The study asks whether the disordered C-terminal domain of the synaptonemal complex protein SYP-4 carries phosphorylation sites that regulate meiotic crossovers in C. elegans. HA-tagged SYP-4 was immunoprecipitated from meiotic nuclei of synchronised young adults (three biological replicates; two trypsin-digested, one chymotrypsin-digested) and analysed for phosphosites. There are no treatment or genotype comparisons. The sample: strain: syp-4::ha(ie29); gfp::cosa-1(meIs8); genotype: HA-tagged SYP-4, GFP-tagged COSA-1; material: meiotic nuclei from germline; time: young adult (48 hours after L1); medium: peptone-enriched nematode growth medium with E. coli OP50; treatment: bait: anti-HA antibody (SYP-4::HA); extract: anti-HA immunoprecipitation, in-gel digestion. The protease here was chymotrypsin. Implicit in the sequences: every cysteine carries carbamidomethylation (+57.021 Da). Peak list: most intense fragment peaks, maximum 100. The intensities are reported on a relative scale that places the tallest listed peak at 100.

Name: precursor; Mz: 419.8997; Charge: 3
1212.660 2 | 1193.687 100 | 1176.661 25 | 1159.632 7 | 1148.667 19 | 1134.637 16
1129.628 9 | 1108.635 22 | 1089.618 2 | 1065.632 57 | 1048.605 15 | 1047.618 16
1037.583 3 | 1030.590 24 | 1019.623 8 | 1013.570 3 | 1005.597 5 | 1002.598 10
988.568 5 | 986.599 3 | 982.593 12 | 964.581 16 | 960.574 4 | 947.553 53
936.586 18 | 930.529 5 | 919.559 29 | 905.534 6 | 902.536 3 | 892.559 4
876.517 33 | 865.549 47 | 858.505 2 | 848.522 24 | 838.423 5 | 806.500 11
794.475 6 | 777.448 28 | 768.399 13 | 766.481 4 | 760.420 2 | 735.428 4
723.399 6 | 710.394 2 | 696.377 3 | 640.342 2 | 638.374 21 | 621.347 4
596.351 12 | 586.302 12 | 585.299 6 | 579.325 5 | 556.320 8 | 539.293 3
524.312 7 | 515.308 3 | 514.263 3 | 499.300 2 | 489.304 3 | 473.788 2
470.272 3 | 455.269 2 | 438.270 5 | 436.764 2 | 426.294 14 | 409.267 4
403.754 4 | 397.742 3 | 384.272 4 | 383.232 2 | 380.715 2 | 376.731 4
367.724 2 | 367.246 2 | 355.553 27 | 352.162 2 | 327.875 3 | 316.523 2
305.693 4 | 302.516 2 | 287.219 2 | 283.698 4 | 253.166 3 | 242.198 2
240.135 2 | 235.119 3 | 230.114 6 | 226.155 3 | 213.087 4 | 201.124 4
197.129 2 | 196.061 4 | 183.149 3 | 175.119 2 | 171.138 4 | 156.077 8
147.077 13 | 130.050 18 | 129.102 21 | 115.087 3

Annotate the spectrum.
y1-NH3 (130.05), y1 (147.08), y2-CH4SO (230.11), a2 (242.20), b2-NH3 (253.17), int. LRP (367.25), b6++ (397.74), b3-NH3 (409.27), b3 (426.29), b7-H2O++ (438.27), b8-H2O++ (473.79), int. PDRVA (539.29), y5-CH4SO (556.32), b5-NH3 (621.35), b5 (638.37), a6 (766.48), y7-CH4SO (768.40), b6-NH3 (777.45), b6 (794.48), b7-NH3 (876.52), a8 (936.59), b8-NH3 (947.55), b8 (964.58), y9-CH4SO (1037.58), b9-CH4SO (1047.62)

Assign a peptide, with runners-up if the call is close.
1. RLRPDRVAM[Oxidation]Q - 99%

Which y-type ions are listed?
y1.

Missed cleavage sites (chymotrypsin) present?
n = 1; after L2.

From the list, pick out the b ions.
b3, b5, b6 and b8.

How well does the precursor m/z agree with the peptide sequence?
The m/z should be 419.8997 in theory, so the error is +0.1 ppm.